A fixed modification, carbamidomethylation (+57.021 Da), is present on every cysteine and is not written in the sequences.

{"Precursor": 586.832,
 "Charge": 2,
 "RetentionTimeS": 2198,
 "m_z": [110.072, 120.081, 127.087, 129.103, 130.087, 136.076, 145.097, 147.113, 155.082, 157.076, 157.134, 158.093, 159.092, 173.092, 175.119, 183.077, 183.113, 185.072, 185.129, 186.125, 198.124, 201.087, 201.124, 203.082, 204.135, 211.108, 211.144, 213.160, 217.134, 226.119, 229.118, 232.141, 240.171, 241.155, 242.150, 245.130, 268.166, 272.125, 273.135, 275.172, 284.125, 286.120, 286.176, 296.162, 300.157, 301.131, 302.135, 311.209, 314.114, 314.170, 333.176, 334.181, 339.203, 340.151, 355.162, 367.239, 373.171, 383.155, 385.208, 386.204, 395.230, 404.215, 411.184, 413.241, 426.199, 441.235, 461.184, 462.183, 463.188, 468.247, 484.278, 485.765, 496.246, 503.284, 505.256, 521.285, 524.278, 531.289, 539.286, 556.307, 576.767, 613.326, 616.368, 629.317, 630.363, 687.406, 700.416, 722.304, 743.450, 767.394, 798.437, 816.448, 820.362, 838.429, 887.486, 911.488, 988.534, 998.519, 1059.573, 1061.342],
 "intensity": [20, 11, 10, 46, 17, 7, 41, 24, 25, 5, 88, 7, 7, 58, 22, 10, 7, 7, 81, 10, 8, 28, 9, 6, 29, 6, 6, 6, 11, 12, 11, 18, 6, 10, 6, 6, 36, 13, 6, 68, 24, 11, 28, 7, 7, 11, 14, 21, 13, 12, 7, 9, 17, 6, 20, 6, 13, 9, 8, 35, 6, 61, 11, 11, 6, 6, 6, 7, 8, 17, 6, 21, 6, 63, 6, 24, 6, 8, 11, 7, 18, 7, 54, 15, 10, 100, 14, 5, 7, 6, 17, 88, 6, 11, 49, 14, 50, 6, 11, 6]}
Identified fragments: y1-18 = 129.103; y1-17 = 130.087; int. AT-28 = 145.097; y1 = 147.113; int. AT-18 = 155.082; a2 = 157.134; int. AT = 173.092; int. AE-18 = 183.077; b2 = 185.129; y2-18 = 186.125; int. AE = 201.087; int. VE-28 = 201.124; y2 = 204.135; int. VE-18 = 211.108; int. LV = 213.160; int. VE = 229.118; b3-18 = 268.166; int. AEA = 272.125; y3 = 275.172; int. TAE-18 = 284.125; b3 = 286.176; int. EAL-18 = 296.162; int. VEA = 300.157; int. TAE = 302.135; int. EAL = 314.170; b4-18 = 339.203; int. ATAE = 373.171; int. AEAL = 385.208; y4-18 = 386.204; y4 = 404.215; int. EALV = 413.241; b5-18 = 468.247; y10-18^2 = 485.765; y5 = 503.284; y11-18^2 = 521.285; b6-18 = 539.286; y6 = 616.368; y7 = 687.406; y8-18 = 798.437; y8 = 816.448; y9 = 887.486; y10 = 988.534; y11 = 1059.573
Top hit: LATAEALVEAGK
Est. probability: 99%
Lower-ranked matches: nothing close
Mods: none; Explained intensity: 72%; Bonds covered: 11 of 11; From protein: ADP-ribosylhydrolase ARH1 (ADPRH, P54922); Organism: Homo sapiens; Neutral mass: 1171.649 Da; Order not fixed by the main ion series: none

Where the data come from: The sample analysed here came from Homo sapiens. Ion dissociation was performed by HCD.